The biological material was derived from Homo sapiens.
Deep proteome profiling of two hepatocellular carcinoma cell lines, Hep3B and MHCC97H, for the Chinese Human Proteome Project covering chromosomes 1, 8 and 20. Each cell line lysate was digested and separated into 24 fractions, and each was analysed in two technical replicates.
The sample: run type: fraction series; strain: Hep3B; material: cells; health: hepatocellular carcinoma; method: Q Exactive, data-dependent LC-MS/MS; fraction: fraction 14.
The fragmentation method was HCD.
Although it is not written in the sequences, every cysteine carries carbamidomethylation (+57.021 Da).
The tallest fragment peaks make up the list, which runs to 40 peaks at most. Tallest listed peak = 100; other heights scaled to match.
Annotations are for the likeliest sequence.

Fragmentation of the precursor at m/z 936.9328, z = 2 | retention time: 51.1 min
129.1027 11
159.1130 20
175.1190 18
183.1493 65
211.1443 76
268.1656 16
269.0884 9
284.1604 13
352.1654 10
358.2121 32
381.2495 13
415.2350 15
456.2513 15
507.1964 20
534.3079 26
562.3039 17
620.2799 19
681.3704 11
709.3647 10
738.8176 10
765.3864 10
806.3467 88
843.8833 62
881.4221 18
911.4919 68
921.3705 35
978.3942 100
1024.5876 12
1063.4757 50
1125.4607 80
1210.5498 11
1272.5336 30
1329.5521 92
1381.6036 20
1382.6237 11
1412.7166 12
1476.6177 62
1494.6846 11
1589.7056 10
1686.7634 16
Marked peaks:
175.1190 y1 +R
507.1964 y4 +GCD
620.2799 y5 +I
806.3467 y7 +GE
921.3705 y8 +N(+0.98)
978.3942 y9 +G
1125.4607 y10 +F
1272.5336 y11 +F
1329.5521 y12 +G
1476.6177 y13 +F
738.8176 y13(2+)
1589.7056 y14 +L
1686.7634 y15 +P
843.8833 y15(2+)
284.1604 b3 +SVP
159.1130 a2
183.1493 int(PL-28)
211.1443 int(PL)
352.1654 int(FGF)
358.2121 int(PLF)
415.2350 int(PLFG)
562.3039 int(PLFGF)
Candidate: SVPLFGFFGN(+0.98)GEIGCDR (0.99)
Elemental formula: C84H121N21O26S
Error: -0.1 ppm
Intensity explained: 73%
Bonds covered: 12 of 16
Precursor neutral mass: 1871.851 Da
Residues whose order the peaks leave open: S1-V2, G11-E12, G14-D16